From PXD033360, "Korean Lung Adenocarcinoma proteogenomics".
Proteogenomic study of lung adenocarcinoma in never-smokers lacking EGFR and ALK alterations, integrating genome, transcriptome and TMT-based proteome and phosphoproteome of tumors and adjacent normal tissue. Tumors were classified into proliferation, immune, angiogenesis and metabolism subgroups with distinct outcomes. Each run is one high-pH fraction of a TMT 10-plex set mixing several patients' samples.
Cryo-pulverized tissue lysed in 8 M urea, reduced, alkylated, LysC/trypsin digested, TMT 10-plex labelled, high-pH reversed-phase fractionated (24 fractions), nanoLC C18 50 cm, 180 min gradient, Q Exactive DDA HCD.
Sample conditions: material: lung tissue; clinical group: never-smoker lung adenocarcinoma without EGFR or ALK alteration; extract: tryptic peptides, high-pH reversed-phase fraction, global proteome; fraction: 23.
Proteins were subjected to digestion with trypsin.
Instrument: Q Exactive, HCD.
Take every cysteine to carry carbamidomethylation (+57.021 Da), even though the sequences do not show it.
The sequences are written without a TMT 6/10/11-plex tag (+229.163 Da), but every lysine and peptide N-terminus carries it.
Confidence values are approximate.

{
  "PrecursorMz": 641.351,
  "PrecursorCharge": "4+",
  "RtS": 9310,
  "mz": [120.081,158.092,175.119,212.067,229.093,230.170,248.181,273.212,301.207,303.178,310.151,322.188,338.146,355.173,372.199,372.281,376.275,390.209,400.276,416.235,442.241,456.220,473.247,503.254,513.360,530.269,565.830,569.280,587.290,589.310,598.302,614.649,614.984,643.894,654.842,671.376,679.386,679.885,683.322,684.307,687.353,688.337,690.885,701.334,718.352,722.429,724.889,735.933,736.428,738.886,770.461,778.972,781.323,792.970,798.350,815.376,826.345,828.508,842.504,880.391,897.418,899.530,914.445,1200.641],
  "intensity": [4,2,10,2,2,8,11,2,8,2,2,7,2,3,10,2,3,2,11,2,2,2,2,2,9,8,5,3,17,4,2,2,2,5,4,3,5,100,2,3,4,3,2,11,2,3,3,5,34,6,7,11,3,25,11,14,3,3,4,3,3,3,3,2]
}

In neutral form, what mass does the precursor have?
2561.375 Da, calculated as (m/z − 1.00728) × 4.

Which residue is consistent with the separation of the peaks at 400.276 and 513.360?
The peaks are 113.084 apart, matching leucine or isoleucine (L/I) with residue mass 113.084.

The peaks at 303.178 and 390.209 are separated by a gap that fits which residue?
The spacing of 87.031 matches serine (S), whose residue mass is 87.032.

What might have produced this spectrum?
#1 AVLQEFGRIDILVNNGGM(ox)SQR, probability 90%

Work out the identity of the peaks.
679.885: b10^2, 736.428: b11^2, 792.970: b12^2, 587.290: y6-CH4SO, 815.376: y8-CH4SO, 701.334: y7-CH4SO, 400.276: b2, 372.199: y3-H2O, 175.119: y1, 513.360: b3, 230.170: whole tag, 301.207: b1, 530.269: y5-CH4SO, 770.461: b5, 565.830: b8^2, 842.504: b13^2, 120.081: immonium F, 899.530: b14^2, 671.376: b10-NH3^2, 914.445: y9-CH4SO, 273.212: a1, 303.178: y2, 473.247: y4-CH4SO, 372.281: a2, 390.209: y3, 229.093: internal NN, 158.092: y1-NH3, 442.241: internal GRID

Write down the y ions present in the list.
y1, y2 and y3.

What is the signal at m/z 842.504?
m/z 842.504 is identified as b13^2, representing the first 13 residues (AVLQEFGRIDILV), charge 2+.

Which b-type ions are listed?
b1, b2, b3, b5, b8, b10, b11, b12, b13 and b14.

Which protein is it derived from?
Dehydrogenase/reductase SDR family member 7 (DHRS7, Q9Y394), residues 124 to 144.